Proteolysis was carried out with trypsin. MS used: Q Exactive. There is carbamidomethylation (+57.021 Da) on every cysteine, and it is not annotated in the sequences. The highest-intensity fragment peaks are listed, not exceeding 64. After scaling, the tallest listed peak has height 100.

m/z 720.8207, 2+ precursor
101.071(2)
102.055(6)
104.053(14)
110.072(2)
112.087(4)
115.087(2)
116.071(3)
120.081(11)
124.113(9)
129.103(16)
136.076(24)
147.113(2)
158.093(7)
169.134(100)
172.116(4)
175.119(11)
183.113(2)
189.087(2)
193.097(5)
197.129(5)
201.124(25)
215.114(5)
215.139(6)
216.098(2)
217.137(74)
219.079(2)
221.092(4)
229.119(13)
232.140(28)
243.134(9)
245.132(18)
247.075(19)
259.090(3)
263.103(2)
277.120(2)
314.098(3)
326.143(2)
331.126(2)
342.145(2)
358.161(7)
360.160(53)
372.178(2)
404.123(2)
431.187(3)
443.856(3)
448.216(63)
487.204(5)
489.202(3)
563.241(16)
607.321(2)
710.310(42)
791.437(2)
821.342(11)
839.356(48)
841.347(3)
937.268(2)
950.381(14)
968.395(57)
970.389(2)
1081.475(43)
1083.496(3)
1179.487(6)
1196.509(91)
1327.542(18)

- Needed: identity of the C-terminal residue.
  Arginine, R.

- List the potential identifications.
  {"IMDLEEFDSEGR": 0.99}

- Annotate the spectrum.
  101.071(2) [unknown]
102.055(6) [imm. E]
104.053(14) [imm. M]
110.072(2) [unknown]
112.087(4) [imm. R-17]
115.087(2) [unknown]
116.071(3) [unknown]
120.081(11) [imm. F]
124.113(9) [unknown]
129.103(16) [unknown]
136.076(24) [unknown]
147.113(2) [unknown]
158.093(7) [y1-17]
169.134(100) [unknown]
172.116(4) [unknown]
175.119(11) [y1]
183.113(2) [unknown]
189.087(2) [unknown]
193.097(5) [unknown]
197.129(5) [unknown]
201.124(25) [int(DL-28)]
215.114(5) [y2-17]
215.139(6) [int(LE-28)]
216.098(2) [unknown]
217.137(74) [a2]
219.079(2) [int(MD-28)]
221.092(4) [unknown]
229.119(13) [int(DL)]
232.140(28) [y2]
243.134(9) [int(LE)]
245.132(18) [b2]
247.075(19) [int(MD)]
259.090(3) [int(EE)]
263.103(2) [int(FD)]
277.120(2) [int(EF)]
314.098(3) [unknown]
326.143(2) [unknown]
331.126(2) [unknown]
342.145(2) [b3-18]
358.161(7) [int(DLE)]
360.160(53) [b3]
372.178(2) [int(LEE)]
404.123(2) [unknown]
431.187(3) [y4-17]
443.856(3) [unknown]
448.216(63) [y4]
487.204(5) [int(DLEE)]
489.202(3) [int(MDLE)]
563.241(16) [y5]
607.321(2) [unknown]
710.310(42) [y6]
791.437(2) [unknown]
821.342(11) [y7-18]
839.356(48) [y7]
841.347(3) [unknown]
937.268(2) [unknown]
950.381(14) [y8-18]
968.395(57) [y8]
970.389(2) [unknown]
1081.475(43) [y9]
1083.496(3) [unknown]
1179.487(6) [y10-17]
1196.509(91) [y10]
1327.542(18) [y11]